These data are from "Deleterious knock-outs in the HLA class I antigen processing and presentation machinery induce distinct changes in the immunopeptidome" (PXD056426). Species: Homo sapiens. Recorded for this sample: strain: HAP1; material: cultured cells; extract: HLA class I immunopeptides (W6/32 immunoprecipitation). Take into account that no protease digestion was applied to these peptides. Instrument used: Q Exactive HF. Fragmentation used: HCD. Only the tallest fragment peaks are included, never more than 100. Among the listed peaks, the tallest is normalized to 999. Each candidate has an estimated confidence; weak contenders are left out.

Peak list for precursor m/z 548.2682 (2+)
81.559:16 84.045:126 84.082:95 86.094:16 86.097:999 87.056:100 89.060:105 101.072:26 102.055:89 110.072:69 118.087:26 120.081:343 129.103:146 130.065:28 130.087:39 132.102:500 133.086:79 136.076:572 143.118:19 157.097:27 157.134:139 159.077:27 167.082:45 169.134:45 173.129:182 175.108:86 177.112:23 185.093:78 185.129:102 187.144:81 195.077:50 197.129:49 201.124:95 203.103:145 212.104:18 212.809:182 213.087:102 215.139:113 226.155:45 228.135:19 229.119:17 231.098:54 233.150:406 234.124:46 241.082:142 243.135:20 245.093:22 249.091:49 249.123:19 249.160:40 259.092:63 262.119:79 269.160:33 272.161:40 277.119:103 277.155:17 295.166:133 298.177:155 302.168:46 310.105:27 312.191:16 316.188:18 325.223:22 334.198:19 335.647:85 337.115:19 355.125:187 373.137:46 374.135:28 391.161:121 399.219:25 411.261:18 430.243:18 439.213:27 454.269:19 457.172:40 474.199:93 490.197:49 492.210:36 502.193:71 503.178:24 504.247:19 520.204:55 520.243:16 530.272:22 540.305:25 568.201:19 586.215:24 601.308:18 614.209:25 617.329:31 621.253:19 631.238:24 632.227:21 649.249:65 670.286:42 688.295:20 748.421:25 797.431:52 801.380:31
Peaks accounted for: 132.10 (y1 +L) | 233.15 (y2 +T) | 334.20 (y3 +T) | 259.09 (b2 +EE) | 373.14 (b3 +N) | 520.20 (b4 +F) | 649.25 (b5 +E) | 215.14 (y2-H2O) | 316.19 (y3-H2O) | 241.08 (b2-H2O) | 355.13 (b3-H2O) | 502.19 (b4-H2O) | 503.18 (b4-NH3) | 631.24 (b5-H2O) | 632.23 (b5-NH3) | 102.06 (a1) | 231.10 (a2) | 492.21 (a4) | 621.25 (a5) | 175.11 (internal-TT-CO) | 185.09 (internal-TT-H2O) | 203.10 (internal-TT) | 234.12 (internal-NF-CO) | 243.14 (internal-EI) | 249.12 (internal-FE-CO) | 262.12 (internal-NF) | 277.12 (internal-FE) | 391.16 (internal-ENF) | 504.25 (internal-NFEI) | 84.05 (imm E-H2O) | 86.10 (imm L/I) | 87.06 (imm N) | 120.08 (imm F)
Call: EENFEITTL
Certainty: 99%
Alternative assignments: n/a
PTMs: none | Calculated monoisotopic mass: 1094.5132 Da | Precursor error: +7.9 ppm | Cleavages seen: 7 of 8 | Protein match: CCA tRNA nucleotidyltransferase 1, mitochondrial (TRNT1, Q96Q11) | Location: 117-125 | Organism: Homo sapiens | Precursor neutral mass: 1094.522 Da